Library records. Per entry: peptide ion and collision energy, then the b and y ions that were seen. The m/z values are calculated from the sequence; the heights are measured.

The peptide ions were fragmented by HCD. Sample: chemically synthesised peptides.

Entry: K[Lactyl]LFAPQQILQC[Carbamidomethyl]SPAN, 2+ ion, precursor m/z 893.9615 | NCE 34
1. 133.061:660 "y1"
2. 204.098:1681 "y2"
3. 301.151:10000 "y3"
4. 314.207:2264 "b2"
5. 388.183:2327 "y4"
6. 443.245:546 "b7(2+)"
7. 461.276:3647 "b3"
8. 499.787:306 "b8(2+)"
9. 532.313:1449 "b4"
10. 757.424:262 "b6"
11. 885.483:1246 "b7"
12. 998.567:1456 "b8"
13. 1111.651:520 "b9"

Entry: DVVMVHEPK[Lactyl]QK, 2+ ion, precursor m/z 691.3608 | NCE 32
1. 147.113:6353 "y1"
2. 215.103:8076 "b2"
3. 275.171:864 "y2"
4. 314.171:6162 "b3"
5. 419.725:1388 "y6(2+)"
6. 445.212:2273 "b4"
7. 534.779:1146 "y8(2+)"
8. 554.279:401 "b9(2+)"
9. 572.340:10000 "y4"
10. 584.313:2957 "y9(2+)"
11. 681.339:1309 "b6"
12. 701.383:597 "y5"
13. 810.381:2312 "b7"
14. 838.442:6440 "y6"
15. 907.434:421 "b8"
16. 937.510:1938 "y7"
17. 1068.551:2927 "y8"
18. 1107.550:383 "b9"
19. 1167.619:1603 "y9"

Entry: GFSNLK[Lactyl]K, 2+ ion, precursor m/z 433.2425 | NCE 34
1. 147.113:2186 "y1"
2. 205.097:2866 "b2"
3. 292.129:356 "b3"
4. 347.229:9180 "y2"
5. 360.190:80 "b6(2+)"
6. 460.313:3328 "y3"
7. 519.256:123 "b5"
8. 574.356:2037 "y4"
9. 661.388:10000 "y5"

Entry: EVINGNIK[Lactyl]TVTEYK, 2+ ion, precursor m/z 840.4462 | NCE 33
1. 147.113:3167 "y1"
2. 229.118:10000 "b2"
3. 310.176:4075 "y2"
4. 342.202:751 "b3"
5. 439.219:1185 "y3"
6. 540.266:5000 "y4"
7. 639.335:2583 "y5"
8. 740.383:7842 "y6"
9. 740.394:7842 "b7"
10. 940.499:9482 "y7"
11. 940.510:9482 "b8"
12. 1053.583:2788 "y8"
13. 1167.626:2347 "y9"
14. 1224.647:3054 "y10"

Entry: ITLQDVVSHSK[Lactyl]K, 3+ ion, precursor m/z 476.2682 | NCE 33
1. 147.113:2629 "y1"
2. 215.139:4561 "b2"
3. 286.164:806 "y4(2+)"
4. 329.680:1547 "y5(2+)"
5. 347.229:1919 "y2"
6. 379.214:1450 "y6(2+)"
7. 428.748:622 "y7(2+)"
8. 434.261:5142 "y3"
9. 486.261:989 "y8(2+)"
10. 550.291:2644 "y9(2+)"
11. 571.309:3435 "b5"
12. 571.320:3435 "y4"
13. 606.833:2023 "y10(2+)"
14. 657.357:1472 "y11(2+)"
15. 658.352:8828 "y5"
16. 757.420:7222 "y6"
17. 856.477:3865 "b8"
18. 856.489:3865 "y7"
19. 971.516:10000 "y8"
20. 1099.574:3594 "y9"